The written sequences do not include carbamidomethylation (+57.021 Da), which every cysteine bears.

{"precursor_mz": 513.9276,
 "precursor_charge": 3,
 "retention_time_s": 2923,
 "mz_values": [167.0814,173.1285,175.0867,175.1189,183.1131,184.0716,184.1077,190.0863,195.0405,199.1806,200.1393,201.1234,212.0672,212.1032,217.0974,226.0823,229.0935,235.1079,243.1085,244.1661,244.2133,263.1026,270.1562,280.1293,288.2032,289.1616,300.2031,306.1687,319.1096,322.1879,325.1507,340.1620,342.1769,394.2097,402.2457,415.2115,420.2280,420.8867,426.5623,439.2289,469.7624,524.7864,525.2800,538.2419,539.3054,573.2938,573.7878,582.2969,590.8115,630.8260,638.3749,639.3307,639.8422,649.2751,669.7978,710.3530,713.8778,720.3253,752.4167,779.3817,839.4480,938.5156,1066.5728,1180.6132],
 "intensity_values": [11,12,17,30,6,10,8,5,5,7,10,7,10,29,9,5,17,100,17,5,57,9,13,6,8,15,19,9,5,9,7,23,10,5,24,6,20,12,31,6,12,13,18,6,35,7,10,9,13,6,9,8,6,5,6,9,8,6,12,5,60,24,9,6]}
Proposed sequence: DFPNQVSNVHINR
Posterior probability: 99%
Elemental formula: C66H102N22O21 | Monoisotopic mass: 1538.7590 Da | Mass error: +1.3 ppm | Backbone bonds with an ion: 11 of 12 | Protein match: Polyadenylate-binding protein, putative (EHI_198750, C4LWS1) | Location: 42-54 | Taxon: Entamoeba histolytica | Precursor neutral mass: 1538.761 Da
Peaks accounted for:
y1: 175.1189
internal-PN-28: 184.1077
internal-PN: 212.1032
a2: 235.1079
internal-NQ: 243.1085
b2: 263.1026
y4^2: 270.1562
y2: 289.1616
internal-PNQ: 340.1620
internal-NQV: 342.1769
y10^3: 394.2097
y3: 402.2457
y7^2: 420.2280
y11^3: 426.5623
internal-PNQV: 439.2289
y8^2: 469.7624
y9-18^2: 524.7864
y9-17^2: 525.2800
y4: 539.3054
y10-17^2: 582.2969
y10^2: 590.8115
y11-17^2: 630.8260
y5: 638.3749
y6: 752.4167
y7: 839.4480
y8: 938.5156
y9: 1066.5728
y10: 1180.6132

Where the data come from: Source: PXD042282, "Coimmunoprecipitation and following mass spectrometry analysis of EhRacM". The sample analysed here came from Entamoeba histolytica HM-1:IMSS. Peptides were generated by digestion with trypsin. Mass spectrometer: Orbitrap Fusion Lumos.